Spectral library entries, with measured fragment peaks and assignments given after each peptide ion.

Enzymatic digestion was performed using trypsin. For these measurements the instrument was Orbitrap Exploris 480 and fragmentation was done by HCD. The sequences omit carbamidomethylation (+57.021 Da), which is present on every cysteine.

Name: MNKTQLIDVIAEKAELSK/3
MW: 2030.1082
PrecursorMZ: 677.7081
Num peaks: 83
201.069 5
201.087 5
201.124 5
225.669 100
230.114 10
234.145 9 y2
243.145 5
246.091 9 b2
256.166 5
260.197 9
284.161 21
300.156 10
312.049 10
312.156 8
329.183 4 internal-AEK
330.060 13
343.198 5 internal-TQL
347.230 6 y3
348.071 6
367.198 13
383.192 4
385.209 8
393.723 4 y7-H2O 2+
440.287 6
442.266 5 internal-IAEK
456.245 5
458.225 5 internal-EKAE
472.277 15
472.747 6 b8 2+
473.249 8
475.233 5 b4
476.273 5 y4
494.789 5 y9 2+
495.291 7 y9 2+ isotope
522.282 5 b9 2+
528.352 5
528.787 4
529.297 5 y5-H2O
539.286 5
544.324 6 y10 2+
547.310 11 y5
579.331 4
585.331 5
596.017 11 y16 3+
625.403 22
634.030 8 y17 3+
642.347 8
671.707 8 p-H2O 3+
672.037 11 p-NH3 3+
675.405 11 y6
700.371 30
700.842 5
714.920 7 y13 2+
716.375 10 b6
770.438 7 y14-NH3 2+
778.950 5 y14 2+
785.416 10
799.367 8
804.447 17 y7
829.472 20
875.483 48 y8
893.521 11 y16 2+
894.021 17 y16 2+ isotope
896.491 24
897.495 30
928.411 6
944.489 12 b8
950.541 7 y17 2+
968.532 11
973.534 12
985.531 19
988.569 22 y9
1043.554 8 b9
1044.568 12
1056.568 13
1068.573 13
1069.581 19
1098.514 8
1107.879 4
1197.618 6
1202.667 17 y11
1297.521 4
1332.479 3
Conf.: secure

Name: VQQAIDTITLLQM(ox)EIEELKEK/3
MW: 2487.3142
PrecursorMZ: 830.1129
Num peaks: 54
200.103 5
211.108 12 b2-NH3
225.669 100
228.135 30 b2
243.109 5
247.202 4
248.078 4
258.021 4
264.777 4
306.050 5
312.050 19
312.157 4
330.061 13
333.225 4
335.266 4
356.194 8 b3
404.251 8 y3
418.366 4
421.659 4
427.229 7 b4
431.215 5 internal-DTIT
639.373 5
646.378 5 y5
735.800 4
748.397 5
775.419 11 y6
791.085 5
810.933 6
837.961 4
924.733 4
975.013 11 y16 2+
975.512 15 y16 2+ isotope
1017.547 8 y8
1031.550 6 y17 2+
1031.968 4
1067.071 8 y18 2+
1114.093 6
1122.100 4 y19-H2O 2+
1122.592 11 y19-NH3 2+
1131.102 10 y19 2+
1138.297 4
1164.584 6 y9
1167.846 4
1170.000 4
1265.623 5
1275.616 5 y10-NH3
1292.644 9 y10
1405.728 16 y11
1407.746 5
1518.816 5 y12
1555.857 5 y13-CH4SO
1619.861 9 y13
1620.858 13 y13 isotope
1739.986 5
Conf.: secure

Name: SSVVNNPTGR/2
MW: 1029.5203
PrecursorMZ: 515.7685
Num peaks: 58
214.119 4 internal-VN
225.665 4
225.673 4
228.135 6
232.141 5 y2
244.129 3
256.130 64 b3-H2O
260.197 6
272.197 4
273.156 3
274.140 20 b3
333.188 3 y3
339.203 3
341.219 3
345.213 3 a4
351.203 2
357.214 4
369.214 6
371.230 4
373.209 5 b4
378.704 3
379.203 4 y7 2+
383.266 4
400.292 4
413.215 4 y4-NH3
416.226 3
417.221 3
430.242 47 y4
436.740 3
472.253 4 y9 2+
480.256 3
491.766 5
498.268 9
498.292 6
527.258 3 y5-NH3
544.285 30 y5
560.288 5
569.293 3
636.346 2
636.848 3
641.301 6 y6-NH3
650.344 2
655.821 2
658.327 100 y6
669.296 4
670.330 1
706.325 1
740.369 6 y7-NH3
757.395 80 y7
768.363 6
774.421 1
775.422 1
839.433 1 y8-NH3
848.435 1
856.464 15 y8
897.407 1
914.432 2
919.475 7
Conf.: secure